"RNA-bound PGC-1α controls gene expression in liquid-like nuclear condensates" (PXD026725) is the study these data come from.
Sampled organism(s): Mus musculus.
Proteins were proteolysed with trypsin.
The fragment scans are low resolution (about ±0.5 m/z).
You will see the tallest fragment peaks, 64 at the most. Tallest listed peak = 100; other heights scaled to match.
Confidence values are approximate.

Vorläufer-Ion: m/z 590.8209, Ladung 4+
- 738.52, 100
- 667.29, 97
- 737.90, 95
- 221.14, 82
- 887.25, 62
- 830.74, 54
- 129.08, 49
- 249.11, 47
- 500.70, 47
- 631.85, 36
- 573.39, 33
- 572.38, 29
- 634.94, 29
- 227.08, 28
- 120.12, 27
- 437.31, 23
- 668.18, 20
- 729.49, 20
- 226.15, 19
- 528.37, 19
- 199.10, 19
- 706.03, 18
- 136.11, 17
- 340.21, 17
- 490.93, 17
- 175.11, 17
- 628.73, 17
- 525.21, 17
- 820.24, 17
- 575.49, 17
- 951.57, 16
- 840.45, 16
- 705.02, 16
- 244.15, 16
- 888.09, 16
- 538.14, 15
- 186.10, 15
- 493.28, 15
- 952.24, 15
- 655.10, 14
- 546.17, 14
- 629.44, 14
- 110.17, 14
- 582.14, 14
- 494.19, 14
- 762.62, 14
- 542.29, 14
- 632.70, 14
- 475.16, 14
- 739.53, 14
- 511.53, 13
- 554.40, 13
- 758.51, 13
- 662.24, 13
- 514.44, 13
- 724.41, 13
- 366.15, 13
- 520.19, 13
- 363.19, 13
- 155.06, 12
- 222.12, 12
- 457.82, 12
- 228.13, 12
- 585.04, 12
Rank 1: TFLPELGKPDIEFTESKRPR
P(correct): 0.99
Formula: C107H170N28O32 | Monoisotopic mass: 2359.2536 Da | Matched intensity: 38% | Cleavages seen: 10 of 19 | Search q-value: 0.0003 | From protein: Nuclear receptor corepressor 2 (Ncor2, Q9WU42) | Neutral mass: 2359.254 Da
Fragment ions:
- 738.52, 100 (?)
- 667.29, 97 (y17+++)
- 737.90, 95 (y12++)
- 221.14, 82 (a2)
- 887.25, 62 (y15++)
- 830.74, 54 (y14++)
- 129.08, 49 (?)
- 249.11, 47 (b2)
- 500.70, 47 (?)
- 631.85, 36 (y10++)
- 573.39, 33 (?)
- 572.38, 29 (?)
- 634.94, 29 (y16+++)
- 227.08, 28 (?)
- 120.12, 27 (imm. F)
- 437.31, 23 (?)
- 668.18, 20 (?)
- 729.49, 20 (?)
- 226.15, 19 (?)
- 528.37, 19 (?)
- 199.10, 19 (?)
- 706.03, 18 (?)
- 136.11, 17 (?)
- 340.21, 17 (?)
- 490.93, 17 (?)
- 175.11, 17 (y1)
- 628.73, 17 (?)
- 525.21, 17 (?)
- 820.24, 17 (?)
- 575.49, 17 (y9++)
- 951.57, 16 (y16++)
- 840.45, 16 (?)
- 705.02, 16 (?)
- 244.15, 16 (?)
- 888.09, 16 (?)
- 538.14, 15 (?)
- 186.10, 15 (?)
- 493.28, 15 (?)
- 952.24, 15 (?)
- 655.10, 14 (?)
- 546.17, 14 (?)
- 629.44, 14 (?)
- 110.17, 14 (?)
- 582.14, 14 (?)
- 494.19, 14 (?)
- 762.62, 14 (?)
- 542.29, 14 (?)
- 632.70, 14 (?)
- 475.16, 14 (?)
- 739.53, 14 (?)
- 511.53, 13 (?)
- 554.40, 13 (?)
- 758.51, 13 (b7)
- 662.24, 13 (?)
- 514.44, 13 (?)
- 724.41, 13 (?)
- 366.15, 13 (?)
- 520.19, 13 (?)
- 363.19, 13 (?)
- 155.06, 12 (?)
- 222.12, 12 (?)
- 457.82, 12 (?)
- 228.13, 12 (?)
- 585.04, 12 (?)